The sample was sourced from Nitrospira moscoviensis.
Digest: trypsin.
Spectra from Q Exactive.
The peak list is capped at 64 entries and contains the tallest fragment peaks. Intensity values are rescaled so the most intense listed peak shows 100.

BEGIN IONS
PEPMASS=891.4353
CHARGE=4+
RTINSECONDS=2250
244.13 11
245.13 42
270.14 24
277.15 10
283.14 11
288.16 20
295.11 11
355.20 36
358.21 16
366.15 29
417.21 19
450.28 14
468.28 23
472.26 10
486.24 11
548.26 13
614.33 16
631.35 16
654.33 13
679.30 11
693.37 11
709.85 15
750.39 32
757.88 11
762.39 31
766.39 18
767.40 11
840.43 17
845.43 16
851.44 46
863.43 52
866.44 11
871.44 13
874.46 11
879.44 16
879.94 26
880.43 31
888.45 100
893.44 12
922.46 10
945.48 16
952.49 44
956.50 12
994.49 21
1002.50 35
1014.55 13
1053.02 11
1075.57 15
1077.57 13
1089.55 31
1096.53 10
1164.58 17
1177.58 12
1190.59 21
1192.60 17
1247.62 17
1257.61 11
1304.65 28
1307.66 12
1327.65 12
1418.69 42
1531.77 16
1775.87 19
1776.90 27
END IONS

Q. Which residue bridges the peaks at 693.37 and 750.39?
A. The two peaks differ by 57.02; this matches glycine (G), residue mass 57.02.

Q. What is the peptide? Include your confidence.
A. TVSFMMPEKLYMTPMPFLNGGTHTTGSGLNFR
How sure: 0.99
Competing matches: none

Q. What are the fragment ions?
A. 245.13 int(PF), 270.14 b3-H2O, 277.15 int(LY), 288.16 b3, 295.11 int(YM), 355.20 int(PEK), 358.21 int(PFL), 366.15 int(SFM), 417.21 b4-H2O, 468.28 int(PEKL), 472.26 int(PFLN), 486.24 int(MPEK), 548.26 b5-H2O, 679.30 b6-H2O, 693.37 y6, 709.85 y14^2+, 750.39 y7, 757.88 y15-NH3^2+, 762.39 int(PEKLYM), 766.39 y15^2+, 851.44 y8, 879.44 y17-H2O^2+, 879.94 y17-NH3^2+, 880.43 y17-NH3^2+ isotope, 888.45 y17^2+, 952.49 y9, 1002.50 y19^2+, 1053.02 y20^2+, 1089.55 y10, 1164.58 b10, 1190.59 y11, 1247.62 y12, 1304.65 y13, 1327.65 b11, 1418.69 y14, 1531.77 y15